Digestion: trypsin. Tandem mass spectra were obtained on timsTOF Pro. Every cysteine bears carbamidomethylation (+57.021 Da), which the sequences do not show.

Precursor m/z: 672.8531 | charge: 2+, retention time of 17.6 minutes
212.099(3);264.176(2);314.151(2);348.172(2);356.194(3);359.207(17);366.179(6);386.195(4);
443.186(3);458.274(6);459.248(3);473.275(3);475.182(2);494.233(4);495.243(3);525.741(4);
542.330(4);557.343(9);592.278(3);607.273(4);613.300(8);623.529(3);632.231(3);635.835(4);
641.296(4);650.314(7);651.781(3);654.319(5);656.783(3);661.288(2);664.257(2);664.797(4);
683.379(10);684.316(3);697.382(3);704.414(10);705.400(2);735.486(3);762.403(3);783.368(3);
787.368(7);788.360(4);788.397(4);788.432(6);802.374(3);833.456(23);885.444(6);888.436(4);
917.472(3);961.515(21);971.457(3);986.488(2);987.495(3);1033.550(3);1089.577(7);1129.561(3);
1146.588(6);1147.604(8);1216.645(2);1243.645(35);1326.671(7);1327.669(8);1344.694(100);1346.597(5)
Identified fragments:
y_3 +PSR: 359.21
y_4 +V: 458.27
y_5 +V: 557.34
y_6 +F: 704.41
y_7 +E: 833.46
y_8 +Q: 961.52
y_10 +GA: 1089.58
y_11 +G: 1146.59
y_12 +P: 1243.65
b_7: 641.30
b_8 +F: 788.36
b_10 +VV: 986.49
y_11-NH3: 1129.56
b_5-H2O: 366.18
b_6-H2O: 494.23
a_7: 613.30
prec: 1344.69
Sequence: TPGGAQEFVVPSR (prob. 99%)
Formula: C59H93N17O19; Calculated mass: 1343.6834 Da; Mass error: +6.2 ppm; Cleavages seen: 9 of 12; Precursor neutral mass: 1343.692 Da